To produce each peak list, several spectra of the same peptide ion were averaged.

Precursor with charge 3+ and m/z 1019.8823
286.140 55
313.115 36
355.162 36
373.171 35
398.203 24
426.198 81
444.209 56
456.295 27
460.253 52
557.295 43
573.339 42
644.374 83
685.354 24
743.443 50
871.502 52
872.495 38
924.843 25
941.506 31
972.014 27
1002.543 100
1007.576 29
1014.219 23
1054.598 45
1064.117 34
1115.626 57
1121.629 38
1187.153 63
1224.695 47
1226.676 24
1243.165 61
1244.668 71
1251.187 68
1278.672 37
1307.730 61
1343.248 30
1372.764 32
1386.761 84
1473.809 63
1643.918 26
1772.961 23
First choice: DGISALQMDIKIEGITKEIMQVALNQAK
Confidence: 0.99
Modifications: none; Theoretical neutral mass: 3056.6250 Da; Cleavages seen: 20 of 27; Organism: Escherichia coli; Order taken from the database: D1-I3, K11-I12, G14-I15, N25-K28
Labelled peaks: b3 = 286.140; b4-18 = 355.162; b4 = 373.171; b5-18 = 426.198; b5 = 444.209; y4 = 460.253; b6 = 557.295; y5 = 573.339; y6 = 644.374; b7 = 685.354; y7 = 743.443; y8 = 871.502; y8 isotope = 872.495; y25^3+ = 924.843; b18^2+ = 972.014; y9 = 1002.543; y18^2+ = 1007.576; parent-17^3+ = 1014.219; y19^2+ = 1064.117; y10 = 1115.626; y20^2+ = 1121.629; y21^2+ = 1187.153; b23^2+ = 1243.165; y11 = 1244.668; y22^2+ = 1251.187; y23^2+ = 1307.730; y24^2+ = 1343.248; y12 = 1372.764; y25^2+ = 1386.761; y13 = 1473.809; y15 = 1643.918; y16 = 1772.961

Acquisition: Sample species: Escherichia coli. The data were collected using HCD fragmentation.